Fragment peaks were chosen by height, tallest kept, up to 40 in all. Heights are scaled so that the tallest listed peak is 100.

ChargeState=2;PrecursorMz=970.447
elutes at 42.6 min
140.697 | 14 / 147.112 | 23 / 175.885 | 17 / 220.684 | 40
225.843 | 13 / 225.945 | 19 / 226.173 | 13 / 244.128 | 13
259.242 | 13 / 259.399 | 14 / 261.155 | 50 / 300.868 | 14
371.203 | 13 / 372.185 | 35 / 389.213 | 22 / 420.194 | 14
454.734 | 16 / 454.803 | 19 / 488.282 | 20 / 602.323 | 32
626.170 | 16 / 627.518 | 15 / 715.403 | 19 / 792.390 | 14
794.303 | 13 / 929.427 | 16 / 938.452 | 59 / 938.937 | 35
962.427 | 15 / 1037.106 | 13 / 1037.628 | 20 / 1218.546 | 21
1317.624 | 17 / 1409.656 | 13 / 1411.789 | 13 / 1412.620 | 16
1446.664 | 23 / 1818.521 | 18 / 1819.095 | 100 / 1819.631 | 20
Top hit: M(ox)SMKEVDEQMLNVQNK
ID confidence: likely, 75%
Alternatives: MSM(ox)KEVDEQMLNVQNK [long shot, 20%]
Observed mass: 1938.879 Da
Peak assignments (best match):
147.112	y(1)+
244.128	y(2)-NH3+
261.155	y(2)+
371.203	y(3)-H2O+
372.185	y(3)-NH3+
389.213	y(3)+
488.282	y(4)+
602.323	y(5)+
715.403	y(6)+
938.452	precursor-CH4SO++

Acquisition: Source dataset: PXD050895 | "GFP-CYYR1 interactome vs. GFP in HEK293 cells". Derived from Homo sapiens. Sample details: strain: HEK293; material: cell lysate; extract: GFP-Trap affinity pull-down. Digestion protease: trypsin. Data were collected with HCD fragmentation on Q Exactive HF-X.